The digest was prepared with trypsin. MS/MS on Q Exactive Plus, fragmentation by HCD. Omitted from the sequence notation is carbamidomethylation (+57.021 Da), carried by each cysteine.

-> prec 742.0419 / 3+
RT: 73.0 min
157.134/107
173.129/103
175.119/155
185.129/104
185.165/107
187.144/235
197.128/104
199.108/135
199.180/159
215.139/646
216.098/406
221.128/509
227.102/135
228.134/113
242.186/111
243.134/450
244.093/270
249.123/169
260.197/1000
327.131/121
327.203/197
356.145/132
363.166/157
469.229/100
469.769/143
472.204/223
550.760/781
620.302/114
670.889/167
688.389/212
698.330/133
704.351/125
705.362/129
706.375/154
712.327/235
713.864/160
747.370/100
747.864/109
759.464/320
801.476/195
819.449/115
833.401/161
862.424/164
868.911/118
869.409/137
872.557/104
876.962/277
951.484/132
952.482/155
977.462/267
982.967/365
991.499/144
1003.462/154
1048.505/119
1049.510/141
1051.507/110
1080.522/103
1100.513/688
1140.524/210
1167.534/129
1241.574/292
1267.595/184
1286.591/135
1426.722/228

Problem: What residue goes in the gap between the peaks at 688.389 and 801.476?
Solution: The gap comes to 113.087. The residue that fits is leucine or isoleucine (L/I), residue mass 113.084.

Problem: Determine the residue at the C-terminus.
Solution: It is lysine (K).

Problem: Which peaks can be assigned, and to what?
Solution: y2 (260.197), y6 (688.389), y7 (801.476), y8²⁺ (469.769), y12 (1426.722), y12²⁺ (713.864), y15²⁺ (876.962), y17²⁺ (991.499), y18³⁺ (704.351), b2 (243.134), b4 (472.204), b11 (1286.591), b12²⁺ (712.327), b15²⁺ (868.911), b17²⁺ (982.967), y2-H2O (242.186), b10-NH3 (1140.524), a2 (215.139), internal NDP (327.131), internal PTK (327.203), b15²⁺ iso1 (869.409)

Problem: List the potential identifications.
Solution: LENDPTKPDFEHIEALDLK
Estimated confidence: almost certain
Other possibilities: -